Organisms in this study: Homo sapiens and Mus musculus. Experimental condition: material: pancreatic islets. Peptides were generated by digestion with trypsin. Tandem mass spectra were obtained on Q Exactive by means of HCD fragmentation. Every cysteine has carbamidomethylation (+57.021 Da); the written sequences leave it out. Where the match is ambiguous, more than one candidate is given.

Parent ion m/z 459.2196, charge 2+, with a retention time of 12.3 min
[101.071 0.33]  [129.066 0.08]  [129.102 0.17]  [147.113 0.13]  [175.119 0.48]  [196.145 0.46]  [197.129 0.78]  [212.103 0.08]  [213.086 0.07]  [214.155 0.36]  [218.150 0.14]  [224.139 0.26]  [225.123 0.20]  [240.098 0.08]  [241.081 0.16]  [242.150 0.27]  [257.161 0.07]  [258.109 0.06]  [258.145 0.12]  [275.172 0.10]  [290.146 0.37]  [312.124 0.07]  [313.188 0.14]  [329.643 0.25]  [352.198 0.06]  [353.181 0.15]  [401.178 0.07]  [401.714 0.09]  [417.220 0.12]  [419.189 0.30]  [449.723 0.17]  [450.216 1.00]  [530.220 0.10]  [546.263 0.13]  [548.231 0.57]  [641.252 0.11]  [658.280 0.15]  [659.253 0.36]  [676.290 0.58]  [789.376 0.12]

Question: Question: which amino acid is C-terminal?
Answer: R (arginine).

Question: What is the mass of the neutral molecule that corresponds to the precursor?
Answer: 916.425 Da, i.e. (m/z − 1.00728) × 2.

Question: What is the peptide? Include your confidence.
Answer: QLQEEDR (confidence 0.99)

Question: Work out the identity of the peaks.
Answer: a1 101.071; y1 175.119; a2 214.155; b2-H2O 224.139; b2-NH3 225.123; QE-H2O internal 240.098; b2 242.150; QE internal 258.109; y2 290.146; y5-H2O 2+ 329.643; b3-H2O 352.198; b3-NH3 353.181; y3-H2O 401.178; y3 419.189; p-H2O 2+ 450.216; y4-H2O 530.220; y4 548.231; y5-H2O 658.280; y5 676.290; y6 789.376

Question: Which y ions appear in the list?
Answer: y1, y2, y3, y4, y5 and y6.

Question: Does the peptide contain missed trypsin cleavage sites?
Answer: Zero.